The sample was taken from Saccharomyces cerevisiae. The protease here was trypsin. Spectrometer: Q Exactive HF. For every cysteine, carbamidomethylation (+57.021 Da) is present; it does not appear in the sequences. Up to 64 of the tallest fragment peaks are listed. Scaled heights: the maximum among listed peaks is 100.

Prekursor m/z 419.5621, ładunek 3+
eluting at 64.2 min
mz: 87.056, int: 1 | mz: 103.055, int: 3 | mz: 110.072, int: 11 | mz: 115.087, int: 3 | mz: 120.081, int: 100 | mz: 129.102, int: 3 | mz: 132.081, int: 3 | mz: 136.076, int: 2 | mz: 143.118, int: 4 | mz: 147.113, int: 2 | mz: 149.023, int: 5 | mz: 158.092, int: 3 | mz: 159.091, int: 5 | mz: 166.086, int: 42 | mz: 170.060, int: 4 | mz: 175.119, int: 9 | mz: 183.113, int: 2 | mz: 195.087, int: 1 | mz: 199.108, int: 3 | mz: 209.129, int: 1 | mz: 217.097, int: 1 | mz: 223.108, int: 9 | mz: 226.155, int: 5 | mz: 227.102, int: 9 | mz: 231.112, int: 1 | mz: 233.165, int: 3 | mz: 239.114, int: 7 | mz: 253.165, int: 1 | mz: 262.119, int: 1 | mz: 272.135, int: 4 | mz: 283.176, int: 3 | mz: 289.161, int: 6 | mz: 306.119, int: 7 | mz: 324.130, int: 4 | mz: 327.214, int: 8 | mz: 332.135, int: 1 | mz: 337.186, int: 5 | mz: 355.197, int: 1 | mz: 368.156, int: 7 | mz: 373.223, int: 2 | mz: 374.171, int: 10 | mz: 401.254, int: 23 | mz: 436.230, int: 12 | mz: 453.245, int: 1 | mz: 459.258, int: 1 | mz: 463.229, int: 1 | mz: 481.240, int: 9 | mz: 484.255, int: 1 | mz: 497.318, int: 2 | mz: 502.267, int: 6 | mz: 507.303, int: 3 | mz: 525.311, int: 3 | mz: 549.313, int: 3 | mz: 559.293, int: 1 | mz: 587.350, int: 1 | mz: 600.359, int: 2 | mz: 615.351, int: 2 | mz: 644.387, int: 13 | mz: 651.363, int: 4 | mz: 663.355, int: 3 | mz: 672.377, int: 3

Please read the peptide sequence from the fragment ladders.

At charge 3+, a precursor m/z of 419.5621 gives a neutral mass of 1255.664 Da.

The y-ion series, read from the C-terminus, with a start of 19.018 (water plus a proton):
y1 175.119: +156.101 = R
y2 289.161: +114.042 = N
y3 436.230: +147.069 = F
y4 549.313: +113.083 = L/I
y5 663.355: +114.042 = N
Last y ion to whole peptide (MH+): 593.32 = an unresolved gap

b series from the N-terminal end, starting value H+ (1.007):
b2 239.114: +238.107 = a gap (could be H + T, in either order)
b3 368.156: +129.042 = E
b4 481.240: +113.084 = L/I

Across the two ladders, b 481.240 to the complement of y 663.355: 113.08 = L/I

So far the sequence reads (238.107 Da)ELLNLFNR, with masses in place of the unread parts. Any L could be I.

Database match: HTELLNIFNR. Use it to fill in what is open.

238.107 = HT (calculated 238.107)
Its calculated mass is 1255.667 Da, and the precursor gives 1255.664.

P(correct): 99%
Labelled peaks: {"immonium N": 87.056, "immonium H": 110.072, "immonium F": 120.081, "y1-NH3+": 158.092, "y1+": 175.119, "b2+": 239.114, "int. FN": 262.119, "y2-NH3+": 272.135, "y2+": 289.161, "b3+": 368.156, "y3+": 436.230, "a4+": 453.245, "b4-H2O+": 463.229, "b4+": 481.240, "y4+": 549.313, "y5+": 663.355}